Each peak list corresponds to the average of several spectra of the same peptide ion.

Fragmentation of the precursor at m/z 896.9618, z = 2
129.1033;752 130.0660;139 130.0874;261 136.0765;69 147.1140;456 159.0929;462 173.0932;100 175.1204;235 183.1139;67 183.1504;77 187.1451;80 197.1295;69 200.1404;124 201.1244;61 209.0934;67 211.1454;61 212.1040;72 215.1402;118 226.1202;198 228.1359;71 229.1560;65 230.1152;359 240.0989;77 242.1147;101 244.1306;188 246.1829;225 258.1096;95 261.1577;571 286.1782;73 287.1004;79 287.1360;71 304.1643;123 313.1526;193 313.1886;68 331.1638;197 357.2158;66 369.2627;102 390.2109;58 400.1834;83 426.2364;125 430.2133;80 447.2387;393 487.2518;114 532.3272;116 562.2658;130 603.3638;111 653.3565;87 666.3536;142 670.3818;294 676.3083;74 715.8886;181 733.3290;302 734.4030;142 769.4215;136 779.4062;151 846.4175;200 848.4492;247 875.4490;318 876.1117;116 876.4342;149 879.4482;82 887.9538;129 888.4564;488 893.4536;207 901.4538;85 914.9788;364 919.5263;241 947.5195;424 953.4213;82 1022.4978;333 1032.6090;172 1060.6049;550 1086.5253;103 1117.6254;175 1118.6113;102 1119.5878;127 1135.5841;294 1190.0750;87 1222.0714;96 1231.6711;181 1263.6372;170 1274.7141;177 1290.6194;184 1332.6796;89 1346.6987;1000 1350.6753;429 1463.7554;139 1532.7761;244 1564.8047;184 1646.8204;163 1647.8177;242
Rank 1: RVLYAMNVLGNDWNK, probability 0.99
Elemental formula: C80H125N23O22S; Monoisotopic mass: 1791.9090 Da; Share of listed intensity explained: 52%; Protein: DNA gyrase subunit A (gyrA, P0AES4); Protein positions: 47-61; Species: Escherichia coli
Peak labels:
y1-H2O: 129.1033
y1-NH3: 130.0874
Y immonium: 136.0765
y1: 147.1140
W immonium: 159.0929
y2-NH3: 244.1306
y2: 261.1577
internal GND: 287.1004
b3: 369.2627
internal LGND: 400.1834
y3-NH3: 430.2133
y3: 447.2387
b4: 532.3272
y4: 562.2658
b5: 603.3638
y5: 676.3083
y6: 733.3290
b6: 734.4030
y7: 846.4175
b7: 848.4492
parent-H2O^2: 887.9538
parent-NH3^2: 888.4564
a8: 919.5263
b8: 947.5195
a9: 1032.6090
b9: 1060.6049
b10: 1117.6254
b10 M+1: 1118.6113
b11: 1231.6711
b12: 1346.6987
b13: 1532.7761
b14: 1646.8204
b14 M+1: 1647.8177

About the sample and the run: Sample from Escherichia coli. Peptide fragmentation: HCD.